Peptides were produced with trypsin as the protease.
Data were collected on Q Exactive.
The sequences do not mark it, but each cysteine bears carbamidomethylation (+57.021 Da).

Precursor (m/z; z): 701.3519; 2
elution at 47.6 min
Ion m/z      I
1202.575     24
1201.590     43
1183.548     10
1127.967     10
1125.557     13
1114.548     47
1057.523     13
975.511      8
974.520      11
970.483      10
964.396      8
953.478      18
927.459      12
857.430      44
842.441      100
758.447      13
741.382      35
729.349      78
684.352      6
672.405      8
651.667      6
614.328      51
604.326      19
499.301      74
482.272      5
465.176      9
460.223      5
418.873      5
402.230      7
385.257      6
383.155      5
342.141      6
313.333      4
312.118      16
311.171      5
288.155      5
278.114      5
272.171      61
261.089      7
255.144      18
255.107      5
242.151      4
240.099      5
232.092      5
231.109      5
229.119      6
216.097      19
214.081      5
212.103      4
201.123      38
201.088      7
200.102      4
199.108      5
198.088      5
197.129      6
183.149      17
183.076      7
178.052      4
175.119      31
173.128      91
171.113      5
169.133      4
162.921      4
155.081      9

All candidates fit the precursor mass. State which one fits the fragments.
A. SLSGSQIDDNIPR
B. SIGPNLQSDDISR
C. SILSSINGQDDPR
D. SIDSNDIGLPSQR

The answer is SLSGSQIDDNIPR, option A. b and y ions matched: 13 for A, 3 for B, 4 for C and 3 for D.

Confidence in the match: 0.99
Identified fragments:
a2 173.128
y1 175.119
internal-SQ-H2O 198.088
b2 201.123
internal-SGS-H2O 214.081
internal-SQ 216.097
internal-ID 229.119
internal-SGS 232.092
internal-QI 242.151
y2-NH3 255.144
y2 272.171
b3 288.155
y3 385.257
y4-NH3 482.272
y4 499.301
y5 614.328
y6 729.349
y7 842.441
y8-NH3 953.478
y8 970.483
y9 1057.523
y10 1114.548
y11-H2O 1183.548
y11 1201.590